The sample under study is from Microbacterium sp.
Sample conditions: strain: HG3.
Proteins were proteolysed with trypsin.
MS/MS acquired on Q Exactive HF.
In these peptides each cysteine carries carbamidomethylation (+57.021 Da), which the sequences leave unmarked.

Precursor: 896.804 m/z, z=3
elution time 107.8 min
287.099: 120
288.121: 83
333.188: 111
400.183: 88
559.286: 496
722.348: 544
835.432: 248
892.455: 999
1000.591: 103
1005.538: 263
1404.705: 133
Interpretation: ASEASLNTGLQVLGGGDLLGIYPEGTR
ID confidence: 90%
Modifications: none
Explained intensity: 94%
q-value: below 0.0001
Source protein: 1-acyl-sn-glycerol-3-phosphate acyltransferase (NMQ05_07100, A0ACD4BAP8)
Observed mass: 2687.390 Da
Stretches of unproven order: A1-E3, A4-L13, G14-L18, P23-E24, G25-R27
Interpreted peaks: 287.099 = internal GGGD, 288.121 = b3, 333.188 = y3, 559.286 = y5, 722.348 = y6, 835.432 = y7, 892.455 = y8, 1005.538 = y9, 1404.705 = y14